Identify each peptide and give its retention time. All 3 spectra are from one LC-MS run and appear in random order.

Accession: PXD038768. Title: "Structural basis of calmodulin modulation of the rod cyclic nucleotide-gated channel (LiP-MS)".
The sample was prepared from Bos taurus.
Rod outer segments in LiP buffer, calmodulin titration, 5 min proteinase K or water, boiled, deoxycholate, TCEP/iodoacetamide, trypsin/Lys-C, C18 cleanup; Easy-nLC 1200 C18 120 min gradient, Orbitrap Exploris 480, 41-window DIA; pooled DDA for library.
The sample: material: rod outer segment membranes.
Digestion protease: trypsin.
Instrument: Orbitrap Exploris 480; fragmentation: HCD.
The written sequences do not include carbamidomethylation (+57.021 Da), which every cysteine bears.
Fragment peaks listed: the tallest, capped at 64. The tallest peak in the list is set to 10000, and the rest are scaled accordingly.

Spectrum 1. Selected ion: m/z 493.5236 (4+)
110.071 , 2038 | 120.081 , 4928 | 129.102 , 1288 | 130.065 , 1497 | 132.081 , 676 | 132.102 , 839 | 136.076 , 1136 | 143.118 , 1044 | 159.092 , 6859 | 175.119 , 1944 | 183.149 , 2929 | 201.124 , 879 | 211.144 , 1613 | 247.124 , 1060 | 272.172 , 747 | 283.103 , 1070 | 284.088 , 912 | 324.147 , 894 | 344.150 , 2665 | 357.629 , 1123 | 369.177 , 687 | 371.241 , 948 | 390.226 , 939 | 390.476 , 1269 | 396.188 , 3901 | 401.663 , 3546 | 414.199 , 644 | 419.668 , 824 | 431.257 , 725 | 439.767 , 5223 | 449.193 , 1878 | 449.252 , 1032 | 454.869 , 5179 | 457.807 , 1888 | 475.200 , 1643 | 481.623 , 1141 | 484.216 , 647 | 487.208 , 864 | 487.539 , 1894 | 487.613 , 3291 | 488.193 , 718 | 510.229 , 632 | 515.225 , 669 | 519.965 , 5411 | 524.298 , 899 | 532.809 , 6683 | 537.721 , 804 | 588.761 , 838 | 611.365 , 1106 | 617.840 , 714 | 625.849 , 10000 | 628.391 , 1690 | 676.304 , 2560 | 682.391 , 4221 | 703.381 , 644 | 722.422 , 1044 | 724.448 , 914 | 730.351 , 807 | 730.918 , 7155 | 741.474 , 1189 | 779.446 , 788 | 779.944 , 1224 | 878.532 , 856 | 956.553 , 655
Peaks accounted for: 175.119: y(1); 272.172: y(2); 628.391: y(5); 741.474: y(6); 371.241: y(6)^2; 878.532: y(7); 439.767: y(7)^2; 532.809: y(8)^2; 625.849: y(9)^2; 682.391: y(10)^2; 730.918: y(11)^2; 487.613: y(11)^3; 779.446: y(12)^2; 519.965: y(12)^3; 414.199: b(4); 611.365: y(5)-NH3; 724.448: y(6)-NH3; 431.257: y(7)-NH3^2; 524.298: y(8)-NH3^2; 283.103: b(3)-H2O; 284.088: b(3)-NH3; 396.188: b(4)-H2O; 703.381: b(7)-H2O; 183.149: int LP-CO; 201.124: int VT; 211.144: int LP; 324.147: int WH; 110.071: imm H; 159.092: imm W; 779.944: y(12)^2 iso1
Candidate sequences:
1. QGDLPPLWWHIVTRPR, probability 99%
RT: 111.1 min

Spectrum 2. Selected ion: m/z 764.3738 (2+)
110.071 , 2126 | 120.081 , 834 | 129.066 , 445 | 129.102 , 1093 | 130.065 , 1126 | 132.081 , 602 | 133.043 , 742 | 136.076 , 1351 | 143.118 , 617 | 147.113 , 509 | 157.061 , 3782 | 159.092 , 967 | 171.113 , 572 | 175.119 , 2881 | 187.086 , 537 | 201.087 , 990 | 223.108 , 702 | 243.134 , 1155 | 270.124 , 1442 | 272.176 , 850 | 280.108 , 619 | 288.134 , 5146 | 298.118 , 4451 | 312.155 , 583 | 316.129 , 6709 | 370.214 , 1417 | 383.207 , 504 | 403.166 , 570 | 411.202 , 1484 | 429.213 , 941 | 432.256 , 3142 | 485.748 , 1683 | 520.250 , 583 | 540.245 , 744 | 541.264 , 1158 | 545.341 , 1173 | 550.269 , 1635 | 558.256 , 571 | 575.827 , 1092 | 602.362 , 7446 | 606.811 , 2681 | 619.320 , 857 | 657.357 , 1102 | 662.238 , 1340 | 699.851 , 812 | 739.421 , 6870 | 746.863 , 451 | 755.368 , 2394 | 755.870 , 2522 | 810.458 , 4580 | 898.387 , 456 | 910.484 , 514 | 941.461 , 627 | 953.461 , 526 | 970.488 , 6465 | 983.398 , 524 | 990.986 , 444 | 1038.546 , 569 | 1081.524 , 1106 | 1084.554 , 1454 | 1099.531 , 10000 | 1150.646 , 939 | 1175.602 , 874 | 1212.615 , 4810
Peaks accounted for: 175.119: y(1); 432.256: y(4); 545.341: y(5); 602.362: y(6); 739.421: y(7); 370.214: y(7)^2; 810.458: y(8); 970.488: y(9); 485.748: y(9)^2; 1099.531: y(10); 550.269: y(10)^2; 1212.615: y(11); 606.811: y(11)^2; 699.851: y(12)^2; 316.129: b(2); 429.213: b(3); 558.256: b(4); 983.398: b(8); 953.461: y(9)-NH3; 1081.524: y(10)-H2O; 541.264: y(10)-H2O^2; 298.118: b(2)-H2O; 411.202: b(3)-H2O; 540.245: b(4)-H2O; 288.134: a(2); 755.368: precursor-H2O^2; 143.118: int GI-CO; 171.113: int GI; 243.134: int IE; 403.166: int IEC; 110.071: imm H; 133.043: imm C(cam); 159.092: imm W; 755.870: precursor-H2O^2 iso1
Candidate sequences:
1. EWIECAHGIGSIR, probability 99%
RT: 72.4 min

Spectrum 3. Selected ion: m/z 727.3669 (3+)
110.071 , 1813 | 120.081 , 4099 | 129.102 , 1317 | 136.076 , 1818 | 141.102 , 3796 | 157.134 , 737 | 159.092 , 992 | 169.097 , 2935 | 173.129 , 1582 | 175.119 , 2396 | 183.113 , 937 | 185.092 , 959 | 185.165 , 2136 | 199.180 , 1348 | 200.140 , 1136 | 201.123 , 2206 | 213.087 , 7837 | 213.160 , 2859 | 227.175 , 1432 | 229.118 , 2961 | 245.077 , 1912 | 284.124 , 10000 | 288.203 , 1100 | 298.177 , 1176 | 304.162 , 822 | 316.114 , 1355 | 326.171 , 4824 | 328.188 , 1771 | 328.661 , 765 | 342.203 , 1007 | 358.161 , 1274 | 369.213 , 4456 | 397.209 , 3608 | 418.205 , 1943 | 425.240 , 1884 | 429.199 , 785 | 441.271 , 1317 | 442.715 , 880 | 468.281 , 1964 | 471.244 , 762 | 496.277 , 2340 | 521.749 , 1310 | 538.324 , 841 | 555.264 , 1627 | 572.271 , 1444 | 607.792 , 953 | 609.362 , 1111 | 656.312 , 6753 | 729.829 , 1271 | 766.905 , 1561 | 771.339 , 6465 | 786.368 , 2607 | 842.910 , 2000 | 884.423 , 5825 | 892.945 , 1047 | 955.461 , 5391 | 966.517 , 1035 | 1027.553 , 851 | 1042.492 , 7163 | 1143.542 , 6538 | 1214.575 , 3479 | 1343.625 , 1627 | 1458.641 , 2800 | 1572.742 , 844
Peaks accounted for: 175.119: y(1); 304.162: y(2); 418.205: y(3); 555.264: y(4); 656.312: y(5); 328.661: y(5)^2; 771.339: y(6); 884.423: y(7); 442.715: y(7)^2; 955.461: y(8); 1042.492: y(9); 521.749: y(9)^2; 1143.542: y(10); 572.271: y(10)^2; 1214.575: y(11); 607.792: y(11)^2; 1343.625: y(12); 1458.641: y(13); 729.829: y(13)^2; 786.368: y(14)^2; 842.910: y(15)^2; 169.097: b(2); 284.124: b(3); 397.209: b(4); 496.277: b(5); 609.362: b(6); 966.517: b(9); 141.102: a(2); 369.213: a(4); 468.281: a(5); 185.092: int PD-CO; 185.165: int IV-CO; 199.180: int LL-CO; 201.123: int DI-CO; 213.087: int PD; 213.160: int IV; 227.175: int LL; 229.118: int DI; 245.077: int DE; 316.114: int DEA; 326.171: int PDI; 328.188: int DIV; 342.203: int LLD; 358.161: int LDE; 425.240: int PDIV; 429.199: int LDEA; 441.271: int DIVL; 471.244: int LLDE; 538.324: int PDIVL; 110.071: imm H
Candidate sequences:
1. APDIVLLDEATSALDTHNER, probability 99%
RT: 116.6 min